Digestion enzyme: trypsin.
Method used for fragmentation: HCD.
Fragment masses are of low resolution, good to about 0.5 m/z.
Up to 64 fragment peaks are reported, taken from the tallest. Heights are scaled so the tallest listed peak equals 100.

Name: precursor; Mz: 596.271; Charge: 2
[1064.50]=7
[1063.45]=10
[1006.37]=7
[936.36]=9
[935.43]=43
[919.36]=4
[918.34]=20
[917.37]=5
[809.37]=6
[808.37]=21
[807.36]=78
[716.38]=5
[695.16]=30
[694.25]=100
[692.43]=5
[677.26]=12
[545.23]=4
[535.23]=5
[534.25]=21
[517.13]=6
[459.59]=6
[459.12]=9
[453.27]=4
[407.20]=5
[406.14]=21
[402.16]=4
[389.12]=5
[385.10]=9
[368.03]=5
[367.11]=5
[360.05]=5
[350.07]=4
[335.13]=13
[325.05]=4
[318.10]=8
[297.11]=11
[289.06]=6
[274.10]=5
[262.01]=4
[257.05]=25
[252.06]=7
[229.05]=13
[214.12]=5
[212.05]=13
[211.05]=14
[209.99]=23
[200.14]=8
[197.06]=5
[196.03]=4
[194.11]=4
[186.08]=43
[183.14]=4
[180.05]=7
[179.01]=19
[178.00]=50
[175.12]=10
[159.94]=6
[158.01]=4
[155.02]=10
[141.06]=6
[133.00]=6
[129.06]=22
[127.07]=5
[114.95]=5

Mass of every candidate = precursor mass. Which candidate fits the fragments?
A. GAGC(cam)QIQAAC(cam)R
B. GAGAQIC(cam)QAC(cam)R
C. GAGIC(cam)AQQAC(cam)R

Best fit: B

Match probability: 99%
Peak annotations: 175.12: y1 +R, 335.13: y2 +C(cam), 406.14: y3 +A, 534.25: y4 +Q, 694.25: y5 +C(cam), 807.36: y6 +I, 935.43: y7 +Q, 1006.37: y8 +A, 1063.45: y9 +G, 129.06: b2 +GA, 186.08: b3 +G, 257.05: b4 +A, 385.10: b5 +Q, 318.10: y2-NH3, 389.12: y3-NH3, 517.13: y4-NH3, 677.26: y5-NH3, 917.37: y7-H2O, 918.34: y7-NH3, 367.11: b5-H2O, 229.05: a4, 407.20: y3 isotope, 535.23: y4 isotope, 695.16: y5 isotope, 808.37: y6 isotope, 919.36: y7-NH3 isotope, 936.36: y7 isotope, 1064.50: y9 isotope